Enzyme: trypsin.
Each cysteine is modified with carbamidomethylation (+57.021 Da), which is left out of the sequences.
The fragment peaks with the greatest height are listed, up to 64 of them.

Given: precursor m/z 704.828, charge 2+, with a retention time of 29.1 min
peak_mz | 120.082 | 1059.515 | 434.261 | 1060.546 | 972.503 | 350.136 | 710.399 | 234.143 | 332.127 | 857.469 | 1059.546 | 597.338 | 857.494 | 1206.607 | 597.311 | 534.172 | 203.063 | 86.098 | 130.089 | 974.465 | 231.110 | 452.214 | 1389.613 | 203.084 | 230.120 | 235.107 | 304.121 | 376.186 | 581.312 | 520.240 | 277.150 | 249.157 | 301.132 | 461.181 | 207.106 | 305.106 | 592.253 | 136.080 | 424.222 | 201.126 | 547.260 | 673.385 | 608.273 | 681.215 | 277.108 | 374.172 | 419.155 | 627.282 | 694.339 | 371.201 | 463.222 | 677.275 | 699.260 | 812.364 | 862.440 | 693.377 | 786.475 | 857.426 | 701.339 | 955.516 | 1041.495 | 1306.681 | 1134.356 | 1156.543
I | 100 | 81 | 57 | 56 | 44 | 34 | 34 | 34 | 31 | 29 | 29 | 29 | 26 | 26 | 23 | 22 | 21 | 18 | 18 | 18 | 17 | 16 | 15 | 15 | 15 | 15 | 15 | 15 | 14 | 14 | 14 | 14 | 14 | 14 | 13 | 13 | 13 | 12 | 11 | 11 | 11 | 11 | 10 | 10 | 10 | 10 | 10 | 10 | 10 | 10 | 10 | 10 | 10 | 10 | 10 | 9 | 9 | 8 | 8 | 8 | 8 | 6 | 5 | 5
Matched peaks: immonium F (120.082) | y4 (434.261) | y8 (972.503) | b3 (350.136) | y6 (710.399) | y2 (234.143) | b3-H2O (332.127) | y7 (857.469) | y9 (1059.546) | y10 (1206.607) | b2 (203.063) | immonium L/I (86.098) | y1-NH3 (130.089) | int(SF) (235.107) | int(DFL) (376.186) | int(FLY) (424.222) | b4-H2O (419.155) | b6 (699.260) | y6-NH3 (693.377)
Rank 1: N[Deamidated]SFSDFLYSISK
Probability correct: 98%
Other contenders: n/a
Theoretical neutral mass: 1407.6558 Da; Explained intensity: 44%; Observed mass: 1407.641 Da; Order not shown by the fragments: N1-S2, L7-Y8, S9-I10, S11-K12